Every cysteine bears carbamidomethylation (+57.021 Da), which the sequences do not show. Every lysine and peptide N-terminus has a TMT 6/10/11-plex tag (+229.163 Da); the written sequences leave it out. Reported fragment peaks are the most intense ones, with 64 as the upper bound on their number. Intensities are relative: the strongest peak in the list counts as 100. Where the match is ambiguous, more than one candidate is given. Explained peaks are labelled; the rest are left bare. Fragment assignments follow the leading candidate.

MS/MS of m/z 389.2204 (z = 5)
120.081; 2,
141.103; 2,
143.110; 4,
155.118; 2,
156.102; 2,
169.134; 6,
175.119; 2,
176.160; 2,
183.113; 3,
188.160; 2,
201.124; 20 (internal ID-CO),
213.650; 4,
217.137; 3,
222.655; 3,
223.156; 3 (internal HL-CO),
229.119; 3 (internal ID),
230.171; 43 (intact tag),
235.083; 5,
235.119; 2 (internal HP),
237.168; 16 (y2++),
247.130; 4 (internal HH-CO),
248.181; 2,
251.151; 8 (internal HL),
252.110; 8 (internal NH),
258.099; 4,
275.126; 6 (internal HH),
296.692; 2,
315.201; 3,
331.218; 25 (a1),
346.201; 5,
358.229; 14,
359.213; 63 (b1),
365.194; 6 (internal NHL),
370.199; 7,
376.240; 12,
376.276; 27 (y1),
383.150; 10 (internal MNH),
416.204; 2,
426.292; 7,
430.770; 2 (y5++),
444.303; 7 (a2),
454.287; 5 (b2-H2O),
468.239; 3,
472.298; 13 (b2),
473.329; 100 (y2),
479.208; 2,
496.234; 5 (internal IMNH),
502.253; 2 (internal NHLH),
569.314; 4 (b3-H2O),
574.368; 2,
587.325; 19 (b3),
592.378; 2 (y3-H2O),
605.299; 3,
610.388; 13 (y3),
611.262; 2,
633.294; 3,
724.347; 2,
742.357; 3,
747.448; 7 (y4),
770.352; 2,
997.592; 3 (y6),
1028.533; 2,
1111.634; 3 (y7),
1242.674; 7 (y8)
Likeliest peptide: EIDIMNHLHHPK
Probability correct: 0.99
Mods: only the fixed ones | Formula: C81[13C]8H142N22[15N]2O22S | Calculated monoisotopic mass: 1941.0660 Da | Order taken from the database: none

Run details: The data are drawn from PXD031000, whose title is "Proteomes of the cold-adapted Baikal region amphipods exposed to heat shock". Conditions of this sample: organism: Eulimnogammarus verrucosus; material: whole body; mixed conditions: heat shock (24.6 °C, 24 h), control 6 °C before and after exposition, pooled reference. Enzymatic digestion was performed using trypsin. Acquisition was done on Q Exactive. The peak lists were processed by MaxQuant, which moves fragments of known charge to their 1+ m/z.